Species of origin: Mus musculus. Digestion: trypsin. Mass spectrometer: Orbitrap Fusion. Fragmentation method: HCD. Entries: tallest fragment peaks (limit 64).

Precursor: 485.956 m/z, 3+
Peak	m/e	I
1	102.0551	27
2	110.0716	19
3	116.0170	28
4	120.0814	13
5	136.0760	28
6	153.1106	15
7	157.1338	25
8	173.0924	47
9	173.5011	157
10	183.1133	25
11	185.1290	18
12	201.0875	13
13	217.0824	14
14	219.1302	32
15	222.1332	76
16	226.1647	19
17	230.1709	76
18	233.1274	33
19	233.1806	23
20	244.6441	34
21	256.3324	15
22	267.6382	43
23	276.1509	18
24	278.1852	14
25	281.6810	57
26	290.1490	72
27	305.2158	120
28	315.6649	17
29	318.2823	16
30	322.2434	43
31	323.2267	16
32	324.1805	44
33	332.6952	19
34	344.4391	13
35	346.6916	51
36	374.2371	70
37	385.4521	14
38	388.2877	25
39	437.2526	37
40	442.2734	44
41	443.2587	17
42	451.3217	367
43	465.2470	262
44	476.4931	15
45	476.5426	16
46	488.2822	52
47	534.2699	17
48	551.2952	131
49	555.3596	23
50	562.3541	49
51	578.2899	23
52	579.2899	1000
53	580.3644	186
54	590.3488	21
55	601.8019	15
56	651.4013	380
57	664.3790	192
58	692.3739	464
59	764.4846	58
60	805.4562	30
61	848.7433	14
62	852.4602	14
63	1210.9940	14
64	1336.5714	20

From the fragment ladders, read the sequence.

Taking the precursor at m/z 485.956 with its charge of 3+, we get a neutral mass of 1454.846 Da.

y series, C-terminal end first, starting from the mass of water plus a proton (19.018):
y1 451.3217: +432.3039 = K(+304.21)
y2 580.3644: +129.0427 = E
y3 651.4013: +71.0369 = A
y4 764.4846: +113.0833 = L/I
Last y ion to MH+: 691.37 = a gap, not read here

b series, N-terminal end first, starting from the mass of a proton (1.007):
b1 465.2470: +464.2397 = C(+57.02) with the terminal +304.21
b2 579.2899: +114.0429 = N
b3 692.3739: +113.0840 = L/I
b4 805.4562: +113.0823 = L/I
From the end of the b ladder to the whole peptide (MH+, less water): 632.39 = a gap, not read here

[TMTpro]-C[Carbamidomethyl]NLLAEK[TMTpro] is the matched peptide, and its calculated mass is 1454.841 Da. The masses do not tell L from I, so that choice is not read from the ladders.

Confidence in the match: 0.99
Fragment matches:
imm. E	102.0551
internal LA-CO	157.1338
internal AE-CO	173.0924
internal LA	185.1290
internal AE	201.0875
y1++	226.1647
y2-H2O++	281.6810
whole tag	305.2158
y4-NH3++	374.2371
a1	437.2526
y1	451.3217
b1	465.2470
a2	551.2952
y2-H2O	562.3541
b2	579.2899
y2	580.3644
y3	651.4013
a3	664.3790
b3	692.3739
y4	764.4846
b4	805.4562